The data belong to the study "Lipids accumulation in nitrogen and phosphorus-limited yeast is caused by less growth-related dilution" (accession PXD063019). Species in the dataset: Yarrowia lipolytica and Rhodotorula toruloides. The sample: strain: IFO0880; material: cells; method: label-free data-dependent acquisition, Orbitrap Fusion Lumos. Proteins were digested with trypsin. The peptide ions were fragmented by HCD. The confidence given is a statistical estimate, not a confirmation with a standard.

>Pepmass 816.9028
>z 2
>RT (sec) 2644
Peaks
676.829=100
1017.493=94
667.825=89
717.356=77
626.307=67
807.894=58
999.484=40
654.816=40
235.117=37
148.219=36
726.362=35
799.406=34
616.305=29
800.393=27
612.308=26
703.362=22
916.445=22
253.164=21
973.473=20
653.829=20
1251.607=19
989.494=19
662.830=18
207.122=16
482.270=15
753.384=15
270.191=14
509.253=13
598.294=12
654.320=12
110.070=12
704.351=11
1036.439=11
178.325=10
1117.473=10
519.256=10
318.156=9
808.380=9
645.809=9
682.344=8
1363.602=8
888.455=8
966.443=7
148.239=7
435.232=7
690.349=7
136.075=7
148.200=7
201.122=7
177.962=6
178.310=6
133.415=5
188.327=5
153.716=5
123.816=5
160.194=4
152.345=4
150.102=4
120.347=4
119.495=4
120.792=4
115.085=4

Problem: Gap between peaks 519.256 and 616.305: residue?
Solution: Measured gap 97.049 versus residue mass 97.053: a match to proline (P).

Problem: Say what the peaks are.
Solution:
* 519.256 = y4
* 616.305 = y5 +P
* 717.356 = y6 +T
* 1363.602 = y12
* 270.191 = b2 +IR
* 482.270 = b4 +PD
* 682.344 = b6 +AE
* 753.384 = b7 +A
* 916.445 = b8 +Y
* 1017.493 = b9 +T
* 509.253 = b9 2+
* 1251.607 = b11 +PH
* 626.307 = b11 2+
* 676.829 = b12 2+ +T
* 726.362 = b13 2+ +V
* 598.294 = y5-H2O
* 253.164 = b2-NH3
* 999.484 = b9-H2O
* 667.825 = b12-H2O 2+
* 888.455 = a8
* 989.494 = a9
* 807.894 = p-H2O 2+
* 808.380 = p-NH3 2+
* 201.122 = int TV
* 207.122 = int PH-CO
* 235.117 = int PH
* 435.232 = int PHTV
* 110.070 = H immonium
* 136.075 = Y immonium

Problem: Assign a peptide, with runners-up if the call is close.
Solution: IRPDAEAYTPHTVY
How sure: 0.99